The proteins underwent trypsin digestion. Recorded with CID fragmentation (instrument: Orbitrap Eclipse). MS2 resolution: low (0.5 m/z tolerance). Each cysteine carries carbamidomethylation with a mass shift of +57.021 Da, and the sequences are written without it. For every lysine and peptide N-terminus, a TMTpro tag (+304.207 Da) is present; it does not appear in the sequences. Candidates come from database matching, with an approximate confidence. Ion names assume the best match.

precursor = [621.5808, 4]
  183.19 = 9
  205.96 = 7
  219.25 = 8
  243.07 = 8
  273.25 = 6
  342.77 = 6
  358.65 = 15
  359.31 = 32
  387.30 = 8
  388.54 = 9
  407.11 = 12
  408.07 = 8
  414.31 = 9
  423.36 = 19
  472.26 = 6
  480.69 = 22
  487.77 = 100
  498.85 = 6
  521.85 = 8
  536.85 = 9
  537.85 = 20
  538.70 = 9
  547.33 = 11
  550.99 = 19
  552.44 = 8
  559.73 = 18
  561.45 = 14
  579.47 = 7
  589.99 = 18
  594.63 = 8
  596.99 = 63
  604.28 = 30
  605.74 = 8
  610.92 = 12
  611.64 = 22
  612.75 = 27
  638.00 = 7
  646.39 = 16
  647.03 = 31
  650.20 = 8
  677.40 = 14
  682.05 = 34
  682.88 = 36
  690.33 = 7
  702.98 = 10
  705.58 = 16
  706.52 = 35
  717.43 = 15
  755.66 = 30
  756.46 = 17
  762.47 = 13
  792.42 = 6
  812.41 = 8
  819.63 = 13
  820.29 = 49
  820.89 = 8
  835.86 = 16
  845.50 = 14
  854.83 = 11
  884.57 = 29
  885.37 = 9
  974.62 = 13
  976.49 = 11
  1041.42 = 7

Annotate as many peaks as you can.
[(487.77, "b6++"), (596.99, "b8++"), (820.29, "y11++"), (682.05, "y9++"), (755.66, "y10++"), (604.28, "b3"), (646.39, "y8++"), (835.86, "b12++"), (717.43, "b4"), (845.50, "b5"), (561.45, "y2-H2O or b7++"), (974.62, "b6"), (762.47, "b11++"), (610.92, "y7++"), (579.47, "y2")]

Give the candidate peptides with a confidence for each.
GNQLQEFAAM[+15.9949]LM[+15.9949]PHQK
Confidence: 99%

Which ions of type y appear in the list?
y2, y7, y8, y9, y10 and y11.

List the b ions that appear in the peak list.
b3, b4, b5, b6, b8, b11 and b12.